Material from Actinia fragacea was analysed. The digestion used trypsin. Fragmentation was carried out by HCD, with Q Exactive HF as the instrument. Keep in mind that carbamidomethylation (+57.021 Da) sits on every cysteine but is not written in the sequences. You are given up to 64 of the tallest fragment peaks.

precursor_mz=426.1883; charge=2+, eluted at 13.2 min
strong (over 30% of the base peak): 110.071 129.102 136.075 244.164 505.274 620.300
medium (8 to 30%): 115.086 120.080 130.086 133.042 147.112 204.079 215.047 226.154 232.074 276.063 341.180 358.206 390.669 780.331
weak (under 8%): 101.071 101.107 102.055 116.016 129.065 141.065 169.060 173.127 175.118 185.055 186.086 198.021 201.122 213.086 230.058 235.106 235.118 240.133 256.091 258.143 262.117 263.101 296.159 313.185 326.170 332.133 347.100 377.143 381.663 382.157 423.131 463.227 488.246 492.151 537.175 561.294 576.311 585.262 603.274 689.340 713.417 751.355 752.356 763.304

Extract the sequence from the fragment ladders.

The precursor ion (m/z 426.1883, charge 2+) has a neutral mass of 850.362 Da.

y ions, from the C-terminus, starting at water plus a proton (19.018):
y1 147.112: +128.094 = K
y2 244.164: +97.052 = P
y3 358.206: +114.042 = N
y4 505.274: +147.068 = F
y5 620.300: +115.026 = D
y6 780.331: +160.031 = C(+57.02)
Last y ion to whole peptide (MH+): 71.04 = A

b series, reading in from the N-terminus, initial value a proton (1.007):
b2 232.074: +231.067 = possibly A + C(+57.02)
b3 347.100: +115.026 = D

ACDFNPK is the matched peptide, and its calculated mass is 850.364 Da.

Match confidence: 99%
Marked peaks:
101.107 imm(K)
120.080 imm(F)
129.102 y1-18
130.086 y1-17
133.042 imm(C(cam))
147.112 y1
204.079 a2
226.154 y2-18
232.074 b2
235.106 int(DF-28)
244.164 y2
262.117 int(FN)
263.101 int(DF)
276.063 int(CD)
341.180 y3-17
347.100 b3
358.206 y3
377.143 int(DFN)
381.663 y6-18^2
382.157 y6-17^2
390.669 y6^2
423.131 int(CDF)
488.246 y4-17
505.274 y4
537.175 int(CDFN)
603.274 y5-17
620.300 y5
763.304 y6-17
780.331 y6